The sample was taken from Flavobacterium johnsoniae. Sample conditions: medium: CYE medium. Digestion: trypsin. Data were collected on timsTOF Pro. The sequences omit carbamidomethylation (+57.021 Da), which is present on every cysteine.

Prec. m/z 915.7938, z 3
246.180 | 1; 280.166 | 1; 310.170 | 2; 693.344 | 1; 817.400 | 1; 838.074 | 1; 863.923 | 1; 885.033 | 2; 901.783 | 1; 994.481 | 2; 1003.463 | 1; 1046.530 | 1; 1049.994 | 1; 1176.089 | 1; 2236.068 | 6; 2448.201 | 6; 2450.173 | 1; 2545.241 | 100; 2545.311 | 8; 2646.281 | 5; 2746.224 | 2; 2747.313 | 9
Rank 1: VTPPYSLFNNINYGDLQNQKEYK (prob. 0.90)
Modifications: none
Calculated mass: 2744.3446 Da
Precursor mass error: +5.5 ppm
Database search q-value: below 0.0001
Species: Flavobacterium johnsoniae
Neutral mass: 2744.360 Da
Annotated peaks: y21 at 2545.241, y20 at 2448.201, y22 at 2646.281, y16 2+ at 994.481, y2 at 310.170, y14 2+ at 863.923, y19 2+ at 1176.089, y11 2+ at 693.344, b3-H2O at 280.166